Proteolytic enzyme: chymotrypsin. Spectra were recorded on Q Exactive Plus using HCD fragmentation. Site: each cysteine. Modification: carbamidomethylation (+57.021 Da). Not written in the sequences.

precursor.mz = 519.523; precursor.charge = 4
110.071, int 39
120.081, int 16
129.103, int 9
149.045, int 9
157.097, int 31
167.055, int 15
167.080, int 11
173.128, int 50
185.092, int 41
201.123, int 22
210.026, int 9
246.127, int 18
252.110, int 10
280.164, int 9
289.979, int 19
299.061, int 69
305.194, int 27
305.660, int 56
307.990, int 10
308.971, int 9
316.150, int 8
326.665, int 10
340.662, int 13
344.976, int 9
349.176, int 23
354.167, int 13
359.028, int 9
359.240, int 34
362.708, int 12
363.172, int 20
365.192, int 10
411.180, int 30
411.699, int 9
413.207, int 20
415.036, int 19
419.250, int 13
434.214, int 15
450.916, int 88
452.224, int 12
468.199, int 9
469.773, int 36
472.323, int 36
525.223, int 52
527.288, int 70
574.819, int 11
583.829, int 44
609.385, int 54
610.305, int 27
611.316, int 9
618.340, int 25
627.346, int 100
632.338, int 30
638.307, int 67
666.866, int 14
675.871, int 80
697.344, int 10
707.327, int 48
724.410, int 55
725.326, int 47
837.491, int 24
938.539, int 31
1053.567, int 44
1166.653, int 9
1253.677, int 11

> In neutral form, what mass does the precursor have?
Neutral mass = 4 × (m/z − 1.00728) = 2074.063 Da.

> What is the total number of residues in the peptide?
Length: 19 residues.

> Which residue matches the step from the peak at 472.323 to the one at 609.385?
Delta = 137.062; match: histidine (H) (residue mass 137.059).

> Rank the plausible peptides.
CLHGGLSPSIDTLDHIRAL - 99%

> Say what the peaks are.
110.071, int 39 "Imm-H"
120.081, int 16 "unknown"
129.103, int 9 "unknown"
149.045, int 9 "unknown"
157.097, int 31 "int SP-CO"
167.055, int 15 "unknown"
167.080, int 11 "int SP-H2O"
173.128, int 50 "int LS-CO"
185.092, int 41 "int SP"
201.123, int 22 "int LS"
210.026, int 9 "unknown"
246.127, int 18 "a2"
252.110, int 10 "int HGG"
280.164, int 9 "unknown"
289.979, int 19 "unknown"
299.061, int 69 "unknown"
305.194, int 27 "y5²⁺"
305.660, int 56 "unknown"
307.990, int 10 "unknown"
308.971, int 9 "unknown"
316.150, int 8 "int SID"
326.665, int 10 "unknown"
340.662, int 13 "unknown"
344.976, int 9 "unknown"
349.176, int 23 "unknown"
354.167, int 13 "b7-H2O²⁺"
359.028, int 9 "unknown"
359.240, int 34 "y3"
362.708, int 12 "y6²⁺"
363.172, int 20 "b7²⁺"
365.192, int 10 "int LHGG"
411.180, int 30 "b3"
411.699, int 9 "b8²⁺"
413.207, int 20 "unknown"
415.036, int 19 "unknown"
419.250, int 13 "y7²⁺"
434.214, int 15 "unknown"
450.916, int 88 "y12³⁺"
452.224, int 12 "unknown"
468.199, int 9 "b4"
469.773, int 36 "y8²⁺"
472.323, int 36 "y4"
525.223, int 52 "b5"
527.288, int 70 "y9²⁺"
574.819, int 11 "y10-H2O²⁺"
583.829, int 44 "y10²⁺"
609.385, int 54 "y5"
610.305, int 27 "unknown"
611.316, int 9 "unknown"
618.340, int 25 "y11-H2O²⁺"
627.346, int 100 "y11²⁺"
632.338, int 30 "unknown"
638.307, int 67 "b6"
666.866, int 14 "y12-H2O²⁺"
675.871, int 80 "y12²⁺"
697.344, int 10 "unknown"
707.327, int 48 "b7-H2O"
724.410, int 55 "y6"
725.326, int 47 "unknown"
837.491, int 24 "y7"
938.539, int 31 "y8"
1053.567, int 44 "y9"
1166.653, int 9 "y10"
1253.677, int 11 "y11"